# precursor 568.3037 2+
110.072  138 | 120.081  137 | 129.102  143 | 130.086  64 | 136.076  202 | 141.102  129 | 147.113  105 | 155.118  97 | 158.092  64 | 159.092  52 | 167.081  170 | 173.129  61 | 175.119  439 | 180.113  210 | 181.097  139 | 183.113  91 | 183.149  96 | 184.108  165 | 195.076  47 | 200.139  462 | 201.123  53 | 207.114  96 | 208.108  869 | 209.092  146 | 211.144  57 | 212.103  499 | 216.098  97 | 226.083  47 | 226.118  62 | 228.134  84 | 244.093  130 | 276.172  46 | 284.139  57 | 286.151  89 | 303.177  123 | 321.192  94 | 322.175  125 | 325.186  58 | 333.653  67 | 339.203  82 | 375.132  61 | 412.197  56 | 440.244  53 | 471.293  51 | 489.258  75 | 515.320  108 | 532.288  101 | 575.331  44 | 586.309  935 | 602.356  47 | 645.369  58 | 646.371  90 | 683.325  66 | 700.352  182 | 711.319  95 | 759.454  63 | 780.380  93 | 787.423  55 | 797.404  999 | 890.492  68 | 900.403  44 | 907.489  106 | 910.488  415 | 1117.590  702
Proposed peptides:
1. QPLPNPWQR	0.99
Modifications: none; Calculated monoisotopic mass: 1134.5934 Da; Share of listed intensity explained: 57%; Residues whose order the peaks leave open: Q1-P2
Fragment assignments: y1-NH3 at 158.092, W immonium at 159.092, y1 at 175.119, internal-PL-CO at 183.149, internal-PN-CO at 184.108, b2-H2O at 208.108, b2-NH3 at 209.092, internal-PL at 211.144, internal-PN at 212.103, b2 at 226.118, internal-PW at 284.139, y2-NH3 at 286.151, y2 at 303.177, b3-H2O at 321.192, b3-NH3 at 322.175, internal-LPN at 325.186, b3 at 339.203, internal-PWQ at 412.197, y3 at 489.258, b5-H2O at 532.288, y4 at 586.309, y5-NH3 at 683.325, y5 at 700.352, y6-NH3 at 780.380, y6 at 797.404, y7 at 910.488

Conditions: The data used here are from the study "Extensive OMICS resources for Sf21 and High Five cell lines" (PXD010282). Species listed for the study: Spodoptera frugiperda and Trichoplusia ni. Recorded for this sample: strain: Sf21; material: cells; extract: tryptic peptides, high pH reversed-phase prefractionated; method: MaxQuant Andromeda peak list, HCD FTMS. Digestion of the proteins employed trypsin. Processing: isotope clusters collapsed and converted to charge 1; other peaks left as measured.